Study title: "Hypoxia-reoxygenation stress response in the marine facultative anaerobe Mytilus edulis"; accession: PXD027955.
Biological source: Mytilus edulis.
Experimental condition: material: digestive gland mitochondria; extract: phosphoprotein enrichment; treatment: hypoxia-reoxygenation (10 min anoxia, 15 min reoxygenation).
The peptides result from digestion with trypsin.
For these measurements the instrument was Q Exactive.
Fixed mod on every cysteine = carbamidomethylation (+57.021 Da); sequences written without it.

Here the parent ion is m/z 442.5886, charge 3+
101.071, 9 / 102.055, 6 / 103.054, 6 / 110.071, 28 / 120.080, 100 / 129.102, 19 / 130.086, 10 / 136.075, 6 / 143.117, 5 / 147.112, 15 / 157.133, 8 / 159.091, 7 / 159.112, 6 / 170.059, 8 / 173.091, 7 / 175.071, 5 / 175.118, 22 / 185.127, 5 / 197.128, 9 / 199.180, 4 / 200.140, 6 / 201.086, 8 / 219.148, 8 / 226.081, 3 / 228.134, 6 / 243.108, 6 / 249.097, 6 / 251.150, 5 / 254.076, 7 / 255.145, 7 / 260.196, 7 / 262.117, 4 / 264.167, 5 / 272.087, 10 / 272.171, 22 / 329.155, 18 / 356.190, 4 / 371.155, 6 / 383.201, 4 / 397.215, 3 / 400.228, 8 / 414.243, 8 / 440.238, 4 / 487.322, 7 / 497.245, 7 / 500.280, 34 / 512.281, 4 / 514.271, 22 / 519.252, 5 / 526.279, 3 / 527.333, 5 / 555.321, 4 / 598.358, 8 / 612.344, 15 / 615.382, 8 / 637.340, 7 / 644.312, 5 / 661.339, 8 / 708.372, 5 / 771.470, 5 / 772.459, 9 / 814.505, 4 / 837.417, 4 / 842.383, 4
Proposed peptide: FVQHLVDNIIK 0.90
Calculated monoisotopic mass: 1324.7503 Da | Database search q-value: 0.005 | Protein match: SLC35A1_2_3 (MEDL_67318, A0A8S3VPP1) | Neutral mass: 1324.744 Da | Order taken from the database: F1-H4, L5-D7, N8-I9
Annotated peaks:
* 147.112 = y1
* 260.196 = y2
* 487.322 = y4
* 814.505 = y7
* 129.102 = y1-H2O
* 130.086 = y1-NH3
* 219.148 = a2
* 101.071 = imm. Q
* 110.071 = imm. H
* 120.080 = imm. F